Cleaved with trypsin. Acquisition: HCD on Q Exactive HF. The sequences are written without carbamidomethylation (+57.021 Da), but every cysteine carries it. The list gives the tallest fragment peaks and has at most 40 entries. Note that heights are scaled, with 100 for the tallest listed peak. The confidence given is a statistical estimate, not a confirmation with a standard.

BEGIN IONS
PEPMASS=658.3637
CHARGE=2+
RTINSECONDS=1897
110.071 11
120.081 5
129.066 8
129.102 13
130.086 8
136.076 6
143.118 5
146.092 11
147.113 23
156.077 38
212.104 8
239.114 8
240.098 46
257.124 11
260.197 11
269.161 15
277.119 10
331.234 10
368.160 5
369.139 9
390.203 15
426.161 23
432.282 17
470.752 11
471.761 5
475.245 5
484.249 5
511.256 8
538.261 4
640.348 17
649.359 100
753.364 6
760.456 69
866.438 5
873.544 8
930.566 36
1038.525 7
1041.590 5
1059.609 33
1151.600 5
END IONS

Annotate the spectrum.
| m/z | ion |
|---|---|
| 649.36 | prec-H2O++ |
| 760.46 | y7+ |
| 240.10 | b2-NH3+ |
| 930.57 | y9+ |
| 1059.61 | y10+ |
| 147.11 | y1+ |
| 426.16 | b4-NH3+ |
| 432.28 | y4+ |
| 129.10 | y1-H2O+ |
| 257.12 | b2+ |
| 260.20 | y2+ |
| 331.23 | y3+ |
| 369.14 | b3-NH3+ |
| 239.11 | b2-H2O+ |
| 130.09 | y1-NH3+ |
| 873.54 | y8+ |
| 1038.53 | b10-H2O+ |
| 368.16 | b3-H2O+ |
| 866.44 | b8-H2O+ |
| 1041.59 | y10-H2O+ |
| 1151.60 | b11-H2O+ |
| 538.26 | b5-H2O+ |

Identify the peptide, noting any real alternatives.
QQEGITNITALK
ID confidence: firm
Other possibilities: none close

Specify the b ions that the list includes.
b2.

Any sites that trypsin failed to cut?
No, none.

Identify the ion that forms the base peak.
Peak m/z 649.359 -> prec-H2O++: the whole peptide after loss of water.

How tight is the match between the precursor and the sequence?
From the calculated m/z, 658.3644, an error of -1.1 ppm follows.